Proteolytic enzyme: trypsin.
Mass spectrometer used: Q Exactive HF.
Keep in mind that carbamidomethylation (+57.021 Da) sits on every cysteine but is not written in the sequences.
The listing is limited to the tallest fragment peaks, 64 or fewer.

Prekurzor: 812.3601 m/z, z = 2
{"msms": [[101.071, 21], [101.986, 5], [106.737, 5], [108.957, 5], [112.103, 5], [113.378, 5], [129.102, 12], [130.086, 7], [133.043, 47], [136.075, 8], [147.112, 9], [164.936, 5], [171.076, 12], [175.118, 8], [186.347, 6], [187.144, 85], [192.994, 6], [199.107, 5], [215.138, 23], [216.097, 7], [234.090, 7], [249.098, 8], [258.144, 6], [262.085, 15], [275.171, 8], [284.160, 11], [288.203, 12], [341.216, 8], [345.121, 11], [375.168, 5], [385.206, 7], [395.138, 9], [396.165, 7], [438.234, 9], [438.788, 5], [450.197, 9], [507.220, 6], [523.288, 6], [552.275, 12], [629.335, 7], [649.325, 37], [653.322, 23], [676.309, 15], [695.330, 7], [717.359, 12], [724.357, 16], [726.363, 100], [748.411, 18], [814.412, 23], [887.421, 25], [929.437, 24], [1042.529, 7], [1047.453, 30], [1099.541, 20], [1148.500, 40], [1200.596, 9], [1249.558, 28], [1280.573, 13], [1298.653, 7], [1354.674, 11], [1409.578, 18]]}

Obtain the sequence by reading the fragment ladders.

At charge 2+, a precursor m/z of 812.3601 gives a neutral mass of 1622.706 Da.

The y-ion series, read from the C-terminus, with a start of 19.018 (water plus a proton):
y1 147.112: +128.094 = K
y2 275.171: +128.059 = Q
y3 438.234: +163.063 = Y
y4 552.275: +114.041 = N
y5 653.322: +101.047 = T
y6 724.357: +71.035 = A
y7 887.421: +163.064 = Y
y8 1047.453: +160.032 = C(+57.02)
y9 1148.500: +101.047 = T
y10 1249.558: +101.058 = T
y11 1409.578: +160.020 = C(+57.02)
From the final y ion to the full peptide (MH+): 214.13 = perhaps L/I + T (order unknown)

b ladder, starting at 1.007 for a proton, read from the N-terminus:
b2 215.138: +214.131 = perhaps L/I + T (order unknown)
b3 375.168: +160.030 = C(+57.02)

Together the steps give [214.131 Da]CTTCYATNYQK, with each open stretch written as its mass.

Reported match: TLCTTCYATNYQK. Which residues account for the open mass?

- TL: calculated 214.132, observed 214.131
Total: 1622.707 Da calculated, 1622.706 Da from the precursor.

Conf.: 0.99
Annotation: a2 187.144; immonium C(cam) 133.043; y9 1148.500; y8 1047.453; y10 1249.558; y7 887.421; b2 215.138; y5 653.322; immonium Q 101.071; y11 1409.578; y6 724.357; y4 552.275; y1-H2O 129.102; y3 438.234; y1 147.112; YATN internal 450.197; CYA internal 395.138; immonium Y 136.075; y2 275.171; y1-NH3 130.086; TNYQ internal 507.220; y2-NH3 258.144; b3 375.168